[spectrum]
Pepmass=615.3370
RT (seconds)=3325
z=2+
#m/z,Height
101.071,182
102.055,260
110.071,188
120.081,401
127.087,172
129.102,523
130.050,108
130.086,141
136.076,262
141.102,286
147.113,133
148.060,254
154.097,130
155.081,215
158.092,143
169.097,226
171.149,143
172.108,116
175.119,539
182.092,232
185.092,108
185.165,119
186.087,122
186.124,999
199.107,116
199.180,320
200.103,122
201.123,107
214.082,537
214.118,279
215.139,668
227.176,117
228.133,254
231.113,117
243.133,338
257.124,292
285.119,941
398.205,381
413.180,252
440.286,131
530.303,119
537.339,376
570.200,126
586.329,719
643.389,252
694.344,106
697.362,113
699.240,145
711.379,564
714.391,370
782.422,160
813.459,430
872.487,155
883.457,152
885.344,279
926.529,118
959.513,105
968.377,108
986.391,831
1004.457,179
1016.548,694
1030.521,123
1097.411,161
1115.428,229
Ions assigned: 101.07 = imm Q | 158.09 = y1-NH3 | 175.12 = y1 | 186.12 = a2 | 214.12 = b2 | 530.30 = y4 | 643.39 = y5 | 872.49 = y7 | 1016.55 = y9
Suggested sequence: NVGSTQLQNIR, 90%
Formula: C50H88N18O18 | Monoisotopic mass: 1228.6524 Da | Precursor error: +5.7 ppm | Matched intensity: 19% | Measured neutral mass: 1228.659 Da | Order taken from the database: N1-V2, G3-S4, T5-Q6, Q8-I10

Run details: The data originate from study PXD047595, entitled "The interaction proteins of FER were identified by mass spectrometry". The origin of the sample is Arabidopsis thaliana. Bead-bound IP proteins denatured in GdmCl, filter-aided (10 kDa) trypsin digestion, C18 StageTip desalting; nano-LC C18 90 min gradient on Q Exactive Plus, top-20 DDA HCD. Proteins were subjected to digestion with trypsin. Recorded with HCD fragmentation (instrument: Q Exactive Plus).